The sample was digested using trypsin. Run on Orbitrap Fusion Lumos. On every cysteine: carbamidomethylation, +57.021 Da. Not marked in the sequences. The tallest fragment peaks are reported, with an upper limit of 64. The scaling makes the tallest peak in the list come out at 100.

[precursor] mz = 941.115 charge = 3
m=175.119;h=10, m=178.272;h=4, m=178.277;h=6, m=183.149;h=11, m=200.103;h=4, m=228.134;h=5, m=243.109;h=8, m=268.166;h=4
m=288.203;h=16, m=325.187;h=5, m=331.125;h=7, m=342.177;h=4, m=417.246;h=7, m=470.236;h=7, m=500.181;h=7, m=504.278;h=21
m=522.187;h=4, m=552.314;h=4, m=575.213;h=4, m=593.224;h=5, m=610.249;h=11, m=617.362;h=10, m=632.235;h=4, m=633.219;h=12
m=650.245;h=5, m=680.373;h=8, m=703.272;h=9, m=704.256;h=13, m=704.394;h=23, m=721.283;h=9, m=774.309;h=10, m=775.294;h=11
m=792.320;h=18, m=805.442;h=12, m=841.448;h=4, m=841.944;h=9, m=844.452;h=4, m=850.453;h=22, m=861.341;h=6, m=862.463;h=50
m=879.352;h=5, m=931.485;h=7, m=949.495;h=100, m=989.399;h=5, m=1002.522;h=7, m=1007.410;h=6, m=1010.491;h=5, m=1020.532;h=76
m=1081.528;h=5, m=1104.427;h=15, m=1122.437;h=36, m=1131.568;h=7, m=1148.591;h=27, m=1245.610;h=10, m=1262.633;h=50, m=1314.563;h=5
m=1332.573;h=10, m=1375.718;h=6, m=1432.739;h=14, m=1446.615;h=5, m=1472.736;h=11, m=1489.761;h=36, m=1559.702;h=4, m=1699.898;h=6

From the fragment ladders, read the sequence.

Neutral mass 2820.323 Da (precursor m/z 941.115, 3+).

For the y series, read from the C-terminus and start from water plus a proton (19.018):
y1 175.119: +156.101 = R
y2 288.203: +113.084 = L/I
y3 417.246: +129.043 = E
y4 504.278: +87.032 = S
y5 617.362: +113.084 = L/I
y6 704.394: +87.032 = S
y7 805.442: +101.048 = T
y8 862.463: +57.021 = G
y9 949.495: +87.032 = S
y10 1020.532: +71.037 = A
y11 1148.591: +128.059 = Q
y12 1262.633: +114.042 = N
y13 1375.718: +113.085 = L/I
y14 1432.739: +57.021 = G
y15 1489.761: +57.022 = G
y17 1699.898: +210.137 = a gap that may be L/I + P (this step gives no order)
What remains between the final y ion and the whole peptide (MH+)? 1121.43 = residues not identified by this step

In the b series, reading runs from the N-terminus and begins at a proton (1.007):
b2 200.103: +199.096 = a gap that may be A + Q (this step gives no order)
b(n) 650.245: +450.142 = residues not identified by this step
b(n) 721.283: +71.038 = A
b(n) 792.320: +71.037 = A
b(n) 879.352: +87.032 = S
b(n) 1007.410: +128.058 = Q
b(n) 1122.437: +115.027 = D
b(n) 1332.573: +210.136 = a gap that may be L/I + P (this step gives no order)
b(n) 1446.615: +114.042 = maybe N, or G + G
b(n) 1559.702: +113.087 = L/I

Together the steps give <199.096><450.142>AASQD<210.136>GGLNQASGTSLSELR, with each open stretch written as its mass. Read L as L or I.

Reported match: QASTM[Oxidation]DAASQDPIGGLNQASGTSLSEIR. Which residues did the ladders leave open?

QA weighs 199.096, for the gap of 199.096.
STM[Oxidation]D weighs 450.142, for the gap of 450.142.
PI weighs 210.137, for the gap of 210.136.
Calculated mass 2820.320 Da; observed 2820.323 Da.

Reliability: 99%
Assigned peaks: 175.119: y1+ | 288.203: y2+ | 417.246: y3+ | 504.278: y4+ | 617.362: y5+ | 704.394: y6+ | 805.442: y7+ | 862.463: y8+ | 949.495: y9+ | 1020.532: y10+ | 1148.591: y11+ | 1262.633: y12+ | 1375.718: y13+ | 1432.739: y14+ | 1489.761: y15+ | 1699.898: y17+ | 850.453: y17++ | 200.103: b2+ | 650.245: b6+ | 721.283: b7+ | 792.320: b8+ | 879.352: b9+ | 1007.410: b10+ | 1122.437: b11+ | 1332.573: b13+ | 1446.615: b15+ | 1559.702: b16+ | 844.452: y8-H2O+ | 931.485: y9-H2O+ | 1002.522: y10-H2O+ | 1131.568: y11-NH3+ | 1245.610: y12-NH3+ | 1472.736: y15-NH3+ | 841.448: y17-H2O++ | 841.944: y17-NH3++ | 632.235: b6-H2O+ | 633.219: b6-NH3+ | 703.272: b7-H2O+ | 704.256: b7-NH3+ | 774.309: b8-H2O+ | 775.294: b8-NH3+ | 861.341: b9-H2O+ | 989.399: b10-H2O+ | 1104.427: b11-H2O+ | 1314.563: b13-H2O+ | 228.134: internal-LN | 243.109: internal-NQ | 268.166: internal-PIG | 325.187: internal-PIGG | 331.125: internal-SQD | 342.177: internal-GGLN | 552.314: internal-PIGGLN